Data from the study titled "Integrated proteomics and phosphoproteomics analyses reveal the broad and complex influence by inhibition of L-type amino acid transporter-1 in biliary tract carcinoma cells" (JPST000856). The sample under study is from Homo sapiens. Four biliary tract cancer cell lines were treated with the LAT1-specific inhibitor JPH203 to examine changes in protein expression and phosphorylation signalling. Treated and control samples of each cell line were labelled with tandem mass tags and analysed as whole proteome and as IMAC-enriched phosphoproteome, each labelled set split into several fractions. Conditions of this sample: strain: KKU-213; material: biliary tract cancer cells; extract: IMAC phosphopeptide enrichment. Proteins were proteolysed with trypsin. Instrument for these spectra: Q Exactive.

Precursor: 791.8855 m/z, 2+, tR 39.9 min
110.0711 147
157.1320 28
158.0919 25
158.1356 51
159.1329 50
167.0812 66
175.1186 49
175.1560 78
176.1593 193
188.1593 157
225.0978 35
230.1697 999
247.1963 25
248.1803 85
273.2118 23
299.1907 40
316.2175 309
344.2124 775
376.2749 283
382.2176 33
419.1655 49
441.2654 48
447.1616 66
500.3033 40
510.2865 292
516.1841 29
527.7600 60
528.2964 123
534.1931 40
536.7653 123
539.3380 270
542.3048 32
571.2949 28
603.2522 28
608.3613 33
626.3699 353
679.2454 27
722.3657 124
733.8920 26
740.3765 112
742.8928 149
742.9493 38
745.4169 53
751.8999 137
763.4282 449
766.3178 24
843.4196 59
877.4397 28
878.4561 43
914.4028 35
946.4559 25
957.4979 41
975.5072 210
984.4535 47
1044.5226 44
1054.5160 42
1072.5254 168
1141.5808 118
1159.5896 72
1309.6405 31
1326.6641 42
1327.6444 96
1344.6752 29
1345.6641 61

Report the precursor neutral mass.
It comes to 1581.756 Da, via (m/z − 1.00728) × 2.

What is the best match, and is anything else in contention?
[TMT6plex]-NPS[Phospho]PDHSYK[TMT6plex] (confidence 0.99)

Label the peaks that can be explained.
immonium H at 110.0711, HS internal at 225.0978, tag ion at 230.1697, a1 at 316.2175, b1 at 344.2124, y1 at 376.2749, y4++ at 382.2176, b2 at 441.2654, b3-H3PO4 at 510.2865, y2 at 539.3380, y8-H3PO4++ at 571.2949, y3-H2O at 608.3613, y3 at 626.3699, b5-H3PO4 at 722.3657, prec-H3PO4++ at 742.8928, y4-H2O at 745.4169, y4 at 763.4282, y5 at 878.4561, b7-H3PO4 at 946.4559, y6-H2O at 957.4979, y6 at 975.5072, y7-H3PO4 at 1044.5226, y8-H3PO4 at 1141.5808

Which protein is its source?
U2 small nuclear ribonucleoprotein auxiliary factor 35 kDa subunit-related protein 2 (ZRSR2, Q15696), residues 382 to 390.

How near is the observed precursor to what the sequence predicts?
Theory gives m/z 791.8870; the error is then -1.9 ppm.

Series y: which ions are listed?
y1, y2, y3, y4, y5 and y6.

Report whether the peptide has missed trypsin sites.
None.